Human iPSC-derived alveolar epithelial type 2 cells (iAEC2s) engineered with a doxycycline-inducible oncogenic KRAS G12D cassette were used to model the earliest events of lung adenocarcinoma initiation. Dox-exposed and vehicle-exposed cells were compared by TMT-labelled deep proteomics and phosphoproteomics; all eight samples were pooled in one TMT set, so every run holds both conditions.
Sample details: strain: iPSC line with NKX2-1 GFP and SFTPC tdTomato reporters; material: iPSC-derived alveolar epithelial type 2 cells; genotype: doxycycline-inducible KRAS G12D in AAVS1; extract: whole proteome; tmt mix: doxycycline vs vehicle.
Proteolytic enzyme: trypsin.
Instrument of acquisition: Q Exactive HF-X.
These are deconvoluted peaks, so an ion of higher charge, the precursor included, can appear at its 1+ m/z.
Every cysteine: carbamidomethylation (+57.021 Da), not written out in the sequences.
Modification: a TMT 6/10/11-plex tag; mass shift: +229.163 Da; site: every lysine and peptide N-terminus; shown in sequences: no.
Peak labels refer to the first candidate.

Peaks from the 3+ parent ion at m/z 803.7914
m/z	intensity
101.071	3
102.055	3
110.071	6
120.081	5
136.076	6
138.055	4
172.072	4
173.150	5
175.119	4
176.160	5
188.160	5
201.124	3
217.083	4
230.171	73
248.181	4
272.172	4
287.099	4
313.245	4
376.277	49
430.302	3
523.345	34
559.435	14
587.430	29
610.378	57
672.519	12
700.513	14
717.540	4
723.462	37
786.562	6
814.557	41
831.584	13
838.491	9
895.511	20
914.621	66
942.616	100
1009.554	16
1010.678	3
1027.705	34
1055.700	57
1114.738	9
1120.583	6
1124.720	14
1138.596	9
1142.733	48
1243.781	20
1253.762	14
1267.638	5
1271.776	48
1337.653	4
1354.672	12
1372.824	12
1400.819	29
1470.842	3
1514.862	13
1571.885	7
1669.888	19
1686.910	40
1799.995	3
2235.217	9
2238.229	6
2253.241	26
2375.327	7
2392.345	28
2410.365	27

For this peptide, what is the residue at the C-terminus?
K = lysine.

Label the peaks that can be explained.
376.277 (y1 +K) | 523.345 (y2 +F) | 610.378 (y3 +S) | 723.462 (y4 +L) | 838.491 (y5 +D) | 895.511 (y6 +G) | 1009.554 (y7 +N) | 1138.596 (y8 +E) | 1267.638 (y9 +E) | 1354.672 (y10 +S) | 587.430 (b1 +K) | 700.513 (b2 +I) | 814.557 (b3 +N) | 942.616 (b4 +Q) | 1055.700 (b5 +L) | 1142.733 (b6 +S) | 1271.776 (b7 +E) | 1400.819 (b8 +E) | 1514.862 (b9 +N) | 1571.885 (b10 +G) | 1686.910 (b11 +D) | 1799.995 (b12 +L) | 1120.583 (y8-H2O) | 1337.653 (y10-NH3) | 1124.720 (b6-H2O) | 1253.762 (b7-H2O) | 1669.888 (b11-NH3) | 559.435 (a1) | 672.519 (a2) | 786.562 (a3) | 914.621 (a4) | 1027.705 (a5) | 1114.738 (a6) | 1243.781 (a7) | 1372.824 (a8) | 172.072 (internal-NG) | 201.124 (internal-LS) | 217.083 (internal-SE) | 287.099 (internal-NGD) | 101.071 (Q immonium) | 102.055 (E immonium) | 120.081 (F immonium) | 230.171 (tag ion)

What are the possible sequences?
  KINQLSEENGDLSFK (confidence 99%)

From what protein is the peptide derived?
Nuclear mitotic apparatus protein 1 (NUMA1, Q14980), residues 312 to 326.